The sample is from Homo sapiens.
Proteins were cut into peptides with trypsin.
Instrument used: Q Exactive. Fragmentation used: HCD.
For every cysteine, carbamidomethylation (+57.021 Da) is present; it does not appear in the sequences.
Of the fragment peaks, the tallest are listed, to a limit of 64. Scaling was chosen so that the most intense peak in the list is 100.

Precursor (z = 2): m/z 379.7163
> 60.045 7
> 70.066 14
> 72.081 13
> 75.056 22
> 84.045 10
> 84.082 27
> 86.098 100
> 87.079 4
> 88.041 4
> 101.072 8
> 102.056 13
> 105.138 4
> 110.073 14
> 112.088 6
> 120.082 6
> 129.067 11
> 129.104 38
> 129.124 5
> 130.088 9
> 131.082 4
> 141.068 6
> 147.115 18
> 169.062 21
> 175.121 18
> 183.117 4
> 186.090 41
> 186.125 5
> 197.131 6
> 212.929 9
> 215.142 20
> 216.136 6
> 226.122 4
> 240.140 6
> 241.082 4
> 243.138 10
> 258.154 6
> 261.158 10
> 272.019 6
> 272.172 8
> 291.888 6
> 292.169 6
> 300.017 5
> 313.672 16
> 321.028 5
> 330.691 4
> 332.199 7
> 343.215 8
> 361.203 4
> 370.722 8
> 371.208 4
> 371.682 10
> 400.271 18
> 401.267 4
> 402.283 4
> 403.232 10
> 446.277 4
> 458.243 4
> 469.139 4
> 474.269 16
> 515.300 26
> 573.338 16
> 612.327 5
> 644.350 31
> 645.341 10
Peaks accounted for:
147.12 → y1 +K
261.16 → y2 +N
332.20 → y3 +A
403.23 → y4 +A
474.27 → y5 +A
573.34 → y6 +V
186.09 → b2 +GQ
129.10 → y1-H2O
130.09 → y1-NH3
169.06 → b2-NH3
72.08 → immonium V
84.05 → immonium Q-NH3
84.08 → immonium K-NH3
101.07 → immonium Q
Hits:
#1 GQVAAANK | 99%
Modifications: none | Elemental formula: C31H55N11O11 | Calculated mass: 757.4083 Da | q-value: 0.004 | Protein: Small ribosomal subunit protein eS19 (RPS19, P39019) | Location: 136-143 | Taxon: Homo sapiens | Peptide ends: one end was not made by the enzyme | Residues the ladder does not order: G1-Q2